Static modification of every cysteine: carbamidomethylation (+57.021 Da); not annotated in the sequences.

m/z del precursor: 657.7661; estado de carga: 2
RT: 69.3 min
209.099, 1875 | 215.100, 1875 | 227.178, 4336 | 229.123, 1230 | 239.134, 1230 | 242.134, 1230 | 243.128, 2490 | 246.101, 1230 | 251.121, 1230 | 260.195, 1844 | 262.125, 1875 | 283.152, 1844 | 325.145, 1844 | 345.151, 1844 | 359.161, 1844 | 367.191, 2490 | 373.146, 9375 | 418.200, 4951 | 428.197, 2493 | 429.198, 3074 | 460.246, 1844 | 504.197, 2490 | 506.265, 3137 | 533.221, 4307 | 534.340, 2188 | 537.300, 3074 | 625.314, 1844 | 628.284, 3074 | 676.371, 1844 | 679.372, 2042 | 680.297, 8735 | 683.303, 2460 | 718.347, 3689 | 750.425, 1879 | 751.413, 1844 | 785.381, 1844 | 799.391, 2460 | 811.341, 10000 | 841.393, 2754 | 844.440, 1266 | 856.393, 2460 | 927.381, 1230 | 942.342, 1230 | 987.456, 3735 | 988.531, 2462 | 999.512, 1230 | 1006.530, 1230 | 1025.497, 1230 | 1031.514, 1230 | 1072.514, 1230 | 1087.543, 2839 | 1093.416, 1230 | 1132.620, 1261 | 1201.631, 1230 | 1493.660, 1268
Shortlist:
  (pyro)-QNFMMFDQDR: confident, 99%
Modified residues: cyclisation to pyroglutamate on the N-terminus; Precursor error: +0.6 ppm; Share of listed intensity explained: 30%; Cleavages seen: 5 of 9; Taxon: Oncorhynchus mykiss
Fragment matches: 418.200: y3 | 533.221: y4 | 680.297: y5 | 811.341: y6 | 373.146: b3 | 504.197: b4 | 345.151: a3

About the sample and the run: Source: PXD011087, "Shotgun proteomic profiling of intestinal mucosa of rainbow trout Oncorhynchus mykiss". Sample origin: Oncorhynchus mykiss. Recorded for this sample: material: posterior intestinal mucosa; treatment: Yersinia ruckeri biotype 2 (A7959-11) bath exposure; time: 3 days post exposure; extract: FASP tryptic digest. The proteins underwent trypsin digestion. Instrument for these spectra: TripleTOF 5600.